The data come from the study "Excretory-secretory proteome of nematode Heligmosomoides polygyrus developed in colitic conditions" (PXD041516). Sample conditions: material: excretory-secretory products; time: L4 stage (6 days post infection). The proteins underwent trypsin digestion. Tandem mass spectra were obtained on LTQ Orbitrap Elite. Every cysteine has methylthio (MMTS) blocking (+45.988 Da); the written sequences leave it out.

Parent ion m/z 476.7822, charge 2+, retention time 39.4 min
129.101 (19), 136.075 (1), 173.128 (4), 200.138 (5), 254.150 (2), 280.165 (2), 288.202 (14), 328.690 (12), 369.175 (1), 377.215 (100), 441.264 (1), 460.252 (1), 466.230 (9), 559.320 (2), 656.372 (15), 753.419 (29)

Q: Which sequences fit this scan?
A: {"AKPPVGDLR": "confident, 99%"}

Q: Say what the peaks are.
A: 200.138: b2 | 254.150: internal-PVG | 280.165: y5++ | 288.202: y2 | 328.690: y6++ | 369.175: internal-PVGD | 377.215: y7++ | 441.264: y8++ | 460.252: y4 | 466.230: internal-PPVGD | 559.320: y5 | 656.372: y6 | 753.419: y7